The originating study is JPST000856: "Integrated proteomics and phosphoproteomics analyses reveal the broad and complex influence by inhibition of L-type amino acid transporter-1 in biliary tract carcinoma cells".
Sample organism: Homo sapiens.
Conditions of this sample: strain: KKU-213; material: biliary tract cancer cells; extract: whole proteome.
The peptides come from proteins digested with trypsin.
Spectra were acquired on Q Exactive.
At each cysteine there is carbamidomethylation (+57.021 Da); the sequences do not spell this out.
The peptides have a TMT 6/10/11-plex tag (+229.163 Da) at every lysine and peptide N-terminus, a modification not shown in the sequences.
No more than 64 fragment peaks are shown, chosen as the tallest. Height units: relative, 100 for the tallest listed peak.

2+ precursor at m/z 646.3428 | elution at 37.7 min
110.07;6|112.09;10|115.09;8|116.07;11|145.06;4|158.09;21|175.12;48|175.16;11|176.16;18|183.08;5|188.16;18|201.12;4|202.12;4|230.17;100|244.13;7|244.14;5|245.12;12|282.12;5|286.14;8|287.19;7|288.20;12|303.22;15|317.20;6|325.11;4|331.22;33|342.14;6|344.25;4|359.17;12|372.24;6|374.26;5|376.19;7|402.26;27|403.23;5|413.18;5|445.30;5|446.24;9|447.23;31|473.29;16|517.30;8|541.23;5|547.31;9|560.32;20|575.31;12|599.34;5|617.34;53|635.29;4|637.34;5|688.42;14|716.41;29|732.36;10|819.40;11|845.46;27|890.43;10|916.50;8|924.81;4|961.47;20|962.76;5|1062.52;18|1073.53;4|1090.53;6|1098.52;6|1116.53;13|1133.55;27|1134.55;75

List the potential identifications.
TAASGVEANSR
Posterior probability: 99%
Other candidates: none found

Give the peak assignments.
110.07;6 [none]|112.09;10 [imm R-NH3]|115.09;8 [none]|116.07;11 [none]|145.06;4 [SG internal]|158.09;21 [y1-NH3]|175.12;48 [y1]|175.16;11 [none]|176.16;18 [none]|183.08;5 [none]|188.16;18 [none]|201.12;4 [none]|202.12;4 [none]|230.17;100 [cleaved tag]|244.13;7 [SGV internal]|244.14;5 [y2-H2O]|245.12;12 [y2-NH3]|282.12;5 [none]|286.14;8 [GVE internal]|287.19;7 [none]|288.20;12 [none]|303.22;15 [a1]|317.20;6 [none]|325.11;4 [none]|331.22;33 [b1]|342.14;6 [none]|344.25;4 [none]|359.17;12 [y3-NH3]|372.24;6 [none]|374.26;5 [a2]|376.19;7 [y3]|402.26;27 [b2]|403.23;5 [none]|413.18;5 [none]|445.30;5 [a3]|446.24;9 [none]|447.23;31 [y4]|473.29;16 [b3]|517.30;8 [none]|541.23;5 [none]|547.31;9 [none]|560.32;20 [b4]|575.31;12 [none]|599.34;5 [b5-H2O]|617.34;53 [b5]|635.29;4 [none]|637.34;5 [precursor-H2O++]|688.42;14 [a6]|716.41;29 [b6]|732.36;10 [y7]|819.40;11 [y8]|845.46;27 [b7]|890.43;10 [y9]|916.50;8 [b8]|924.81;4 [none]|961.47;20 [y10]|962.76;5 [none]|1062.52;18 [none]|1073.53;4 [none]|1090.53;6 [none]|1098.52;6 [none]|1116.53;13 [none]|1133.55;27 [none]|1134.55;75 [none]